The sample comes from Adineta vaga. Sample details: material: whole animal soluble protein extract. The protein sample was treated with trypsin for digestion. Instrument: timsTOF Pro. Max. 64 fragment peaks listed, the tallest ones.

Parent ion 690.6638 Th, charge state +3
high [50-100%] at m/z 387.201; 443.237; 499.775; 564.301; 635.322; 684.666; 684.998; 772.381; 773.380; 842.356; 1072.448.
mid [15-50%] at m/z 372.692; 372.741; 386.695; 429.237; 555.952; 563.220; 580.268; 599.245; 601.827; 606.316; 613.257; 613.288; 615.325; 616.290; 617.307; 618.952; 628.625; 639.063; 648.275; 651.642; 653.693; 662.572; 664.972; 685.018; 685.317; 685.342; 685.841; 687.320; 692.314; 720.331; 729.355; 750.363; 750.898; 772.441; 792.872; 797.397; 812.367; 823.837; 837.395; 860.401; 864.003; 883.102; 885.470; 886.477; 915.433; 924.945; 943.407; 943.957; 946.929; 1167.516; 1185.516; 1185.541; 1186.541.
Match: QIYT(-h2o)FHIIETDNSEYSK 0.80
Interpreted peaks: {"b6^2+": 386.70, "b3-18": 387.20, "b7^2+": 443.24, "b8^2+": 499.78, "b9^2+": 564.30, "b10-17^2+": 606.32, "y5": 613.29, "b5-18": 617.31, "b5": 635.32, "p-18^3+": 684.67, "p-17^3+": 685.00, "b12^2+": 729.36, "b6": 772.38, "b14^2+": 837.40, "y7": 842.36, "b7": 885.47, "b7 13C": 886.48, "y8": 943.41, "y9": 1072.45, "y10-18": 1167.52}